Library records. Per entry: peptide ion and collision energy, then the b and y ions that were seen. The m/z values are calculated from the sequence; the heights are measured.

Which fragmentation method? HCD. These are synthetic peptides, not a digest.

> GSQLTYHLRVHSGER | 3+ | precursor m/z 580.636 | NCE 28
<peaks>
  145.061/6 "b2"
  175.119/6 "y1"
  273.119/17 "b3"
  386.203/4 "b4"
  420.725/6 "y7 2+"
  448.215/4 "y4"
  477.267/9 "y8 2+"
  528.783/4 "b9 2+"
  545.797/19 "y9 2+"
  627.329/36 "y10 2+"
  677.852/100 "y11 2+"
  684.342/4 "y6"
  734.394/68 "y12 2+"
  787.373/2 "b7"
  798.424/15 "y13 2+"
</peaks>

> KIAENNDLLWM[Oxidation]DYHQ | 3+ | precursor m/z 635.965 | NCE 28
<peaks>
  147.076/24 "y1"
  242.186/6 "b2"
  284.135/23 "y2"
  313.223/7 "b3"
  335.680/2 "b6 2+"
  355.134/3 "y5 2+"
  393.193/24 "b7 2+"
  442.266/5 "b4"
  447.199/15 "y3"
  448.174/39 "y6 2+"
  449.735/5 "b8 2+"
  504.716/15 "y7 2+"
  506.277/2 "b9 2+"
  556.309/4 "b5"
  561.258/2 "y8 2+"
  562.226/22 "y4"
  599.317/3 "b10 2+"
  670.352/5 "b6"
  709.261/56 "y5"
  785.379/73 "b7"
  895.340/100 "y6"
  898.463/76 "b8"
  1008.424/24 "y7"
  1011.547/44 "b9"
  1121.508/3 "y8"
  1197.626/2 "b10"
</peaks>

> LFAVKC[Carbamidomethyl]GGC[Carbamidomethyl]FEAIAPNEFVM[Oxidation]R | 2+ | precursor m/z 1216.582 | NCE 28
<peaks>
  175.119/13 "y1"
  261.160/27 "b2"
  332.197/93 "b3"
  431.265/33 "b4"
  568.291/13 "y4"
  719.391/33 "b6"
  776.412/13 "b7"
  908.429/100 "y7"
  979.467/93 "y8"
  993.464/13 "b9"
  1001.453/60 "y17 2+"
  1050.987/20 "y18 2+"
  1086.505/27 "y19 2+"
  1092.551/20 "y9"
  1140.533/13 "b10"
  1163.588/33 "y10"
  1269.575/20 "b11"
  1292.630/13 "y11"
  1340.613/20 "b12"
  1439.699/13 "y12"
  1453.697/47 "b13"
  1524.734/47 "b14"
  1656.751/7 "y14"
  1713.772/27 "y15"
  1873.803/33 "y16"
</peaks>

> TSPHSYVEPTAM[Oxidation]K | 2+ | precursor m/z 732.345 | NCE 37
<peaks>
  147.113/35 "y1"
  189.087/13 "b2"
  294.148/62 "y2"
  365.185/33 "y3"
  423.199/28 "b4"
  466.233/4 "y4"
  510.231/19 "b5"
  563.286/100 "y5"
  589.779/23 "y10 2+"
  638.306/18 "y11 2+"
  673.294/14 "b6"
  692.328/10 "y6"
  772.362/16 "b7"
  791.397/19 "y7"
  901.405/41 "b8"
  954.460/20 "y8"
  1041.492/39 "y9"
  1170.543/4 "b11"
  1178.551/4 "y10"
</peaks>

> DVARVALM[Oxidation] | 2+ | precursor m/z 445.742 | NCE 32
<peaks>
  166.053/100 "y1"
  215.103/22 "b2"
  279.137/23 "y2"
  286.140/5 "b3"
  350.174/2 "y3"
  442.241/20 "b4"
  541.309/16 "b5"
  605.344/11 "y5"
  676.381/92 "y6"
  725.430/45 "b7"
</peaks>

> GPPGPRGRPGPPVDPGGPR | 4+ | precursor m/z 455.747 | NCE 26
<peaks>
  155.081/8 "b2"
  242.137/27 "y5 2+"
  299.651/3 "y6 2+"
  329.193/3 "y3"
  342.858/5 "b11 3+"
  375.209/2 "b12 3+"
  386.215/12 "y4"
  446.574/2 "b14 3+"
  465.257/9 "b10 2+"
  483.267/35 "y5"
  513.783/2 "b11 2+"
  523.618/3 "y16 3+"
  555.969/100 "y17 3+"
  598.294/4 "y6"
  611.844/8 "b13 2+"
  669.357/38 "b14 2+"
</peaks>

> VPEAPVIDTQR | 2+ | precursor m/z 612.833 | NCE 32
<peaks>
  175.119/3 "y1"
  197.128/19 "b2"
  303.178/1 "y2"
  326.171/16 "b3"
  397.208/15 "b4"
  404.225/16 "y3"
  414.732/19 "y7 2+"
  450.251/10 "y8 2+"
  494.261/3 "b5"
  519.252/9 "y4"
  563.299/42 "y10 2+"
  632.336/15 "y5"
  731.405/8 "y6"
  828.457/100 "y7"
  899.495/32 "y8"
  1028.537/24 "y9"
  1125.590/6 "y10"
</peaks>

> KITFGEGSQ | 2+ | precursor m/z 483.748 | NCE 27
<peaks>
  147.076/100 "y1"
  234.108/18 "y2"
  242.186/7 "b2"
  291.130/13 "y3"
  338.687/2 "b6 2+"
  343.234/12 "b3"
  367.198/2 "b7 2+"
  410.714/3 "b8 2+"
  420.173/3 "y4"
  477.194/12 "y5"
  490.302/8 "b4"
  547.324/5 "b5"
  624.262/11 "y6"
  676.366/19 "b6"
  725.310/7 "y7"
  733.388/16 "b7"
  820.420/36 "b8"
</peaks>

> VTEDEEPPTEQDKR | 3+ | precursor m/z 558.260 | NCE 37
<peaks>
  175.119/11 "y1"
  201.123/15 "b2"
  303.214/58 "y2"
  388.698/2 "y6 2+"
  418.241/3 "y3"
  437.225/20 "y7 2+"
  485.751/100 "y8 2+"
  546.299/8 "y4"
  672.307/3 "y11 2+"
  675.342/7 "y5"
  736.829/1 "y12 2+"
  776.390/10 "y6"
  787.352/2 "y13 2+"
  873.442/33 "y7"
  970.495/58 "y8"
  1099.538/3 "y9"
  1228.580/1 "y10"
  1343.607/1 "y11"
</peaks>